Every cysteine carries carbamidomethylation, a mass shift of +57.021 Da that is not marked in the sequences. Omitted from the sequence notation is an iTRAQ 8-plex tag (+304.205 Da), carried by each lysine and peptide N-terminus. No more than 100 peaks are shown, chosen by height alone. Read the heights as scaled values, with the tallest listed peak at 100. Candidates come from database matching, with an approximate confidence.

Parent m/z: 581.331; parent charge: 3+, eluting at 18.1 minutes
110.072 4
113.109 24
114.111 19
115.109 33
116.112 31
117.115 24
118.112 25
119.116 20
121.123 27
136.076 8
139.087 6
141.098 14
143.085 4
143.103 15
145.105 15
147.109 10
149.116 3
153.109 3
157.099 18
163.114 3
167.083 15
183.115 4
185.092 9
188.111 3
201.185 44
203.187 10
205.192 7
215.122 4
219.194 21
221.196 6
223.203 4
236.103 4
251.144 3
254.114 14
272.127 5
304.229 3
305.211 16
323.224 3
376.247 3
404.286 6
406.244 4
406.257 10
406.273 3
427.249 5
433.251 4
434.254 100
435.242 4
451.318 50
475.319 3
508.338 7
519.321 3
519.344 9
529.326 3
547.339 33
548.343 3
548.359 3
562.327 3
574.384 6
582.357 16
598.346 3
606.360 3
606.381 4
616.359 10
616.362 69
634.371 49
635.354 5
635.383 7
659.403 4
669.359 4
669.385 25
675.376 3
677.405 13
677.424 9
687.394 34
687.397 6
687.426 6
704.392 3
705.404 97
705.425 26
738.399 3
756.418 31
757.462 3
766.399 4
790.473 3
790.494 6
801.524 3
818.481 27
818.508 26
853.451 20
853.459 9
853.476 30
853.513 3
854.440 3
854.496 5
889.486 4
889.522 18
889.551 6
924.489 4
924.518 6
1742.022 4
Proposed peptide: EISALAPSSMK
Chance of being right: 0.99
Theoretical neutral mass: 1740.9905 Da
Matched intensity: 63%
Order taken from the database: S9-M10
Matched peaks: 434.254 b1, 705.404 b4, 616.362 b3-H2O, 451.318 y1, 634.371 b3, 115.109 reporter ion, 547.339 b2, 756.418 y4, 116.112 reporter ion, 853.476 y5, 121.123 reporter ion, 818.481 b5, 118.112 reporter ion, 669.385 y3, 113.109 reporter ion, 117.115 reporter ion, 119.116 reporter ion, 114.111 reporter ion, 889.522 b6, 157.099 internal PS-CO, 305.211 whole tag, 167.083 internal PS-H2O, 406.257 a1, 185.092 internal PS, 519.344 a2, 790.494 a5, 924.518 y6, 687.397 b4-H2O, 427.249 y5^2+, 606.381 a3, 548.343 b2 M+1, 598.346 y9^2+, 738.399 y4-H2O, 529.326 b2-H2O

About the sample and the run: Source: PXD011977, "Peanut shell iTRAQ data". Species of origin: Arachis hypogaea. Recorded for this sample: run type: fraction series; material: shell; extract: high-pH reversed-phase peptide fraction; itraq channels: mixed treatment conditions. Protease for the digest: trypsin. The measurements were made on TripleTOF 5600.